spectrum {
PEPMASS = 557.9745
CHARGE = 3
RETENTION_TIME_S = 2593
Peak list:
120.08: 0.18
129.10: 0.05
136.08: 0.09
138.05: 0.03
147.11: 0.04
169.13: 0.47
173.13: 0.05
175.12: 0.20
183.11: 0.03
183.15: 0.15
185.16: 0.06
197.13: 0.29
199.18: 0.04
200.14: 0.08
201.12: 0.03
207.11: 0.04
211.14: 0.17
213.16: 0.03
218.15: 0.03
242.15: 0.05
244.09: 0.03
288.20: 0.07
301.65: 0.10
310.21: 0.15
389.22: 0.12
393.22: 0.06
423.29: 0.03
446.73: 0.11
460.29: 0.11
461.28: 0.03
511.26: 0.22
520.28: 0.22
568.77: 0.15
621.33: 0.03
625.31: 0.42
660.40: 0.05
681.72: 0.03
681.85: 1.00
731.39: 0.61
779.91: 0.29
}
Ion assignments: {"y1": 175.12, "y3": 393.22, "y5": 621.33, "y6(2+)": 389.22, "y7(2+)": 446.73, "y8(2+)": 511.26, "y9(2+)": 568.77, "y10(2+)": 625.31, "y11(2+)": 681.85, "y12(2+)": 731.39, "y13(2+)": 779.91, "y13(3+)": 520.28, "b2": 211.14, "b3": 310.21, "b4": 423.29, "a2": 183.15, "PV-CO internal": 169.13, "VL-CO internal": 185.16, "PV internal": 197.13, "VL internal": 213.16, "imm(F)": 120.08}
Peptide call: LPVLLDEDRVQ(deam)AFR (fairly high)
Mods: deamidation on Q11 | Precursor error: +1.5 ppm | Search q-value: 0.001 | Protein: Mucin-2 (Fcgbpl1, E9PVG8) | Residues: 920-933 | Species: Mus musculus | Neutral mass: 1670.902 Da

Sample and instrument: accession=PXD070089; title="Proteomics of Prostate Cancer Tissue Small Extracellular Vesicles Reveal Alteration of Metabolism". Species: Mus musculus. Sample details: material: prostate tissue small extracellular vesicles; extract: ultracentrifugation with iodixanol density cushion. Digestion: trypsin. The fragmentation method was HCD, and the measurements were made on Q Exactive HF.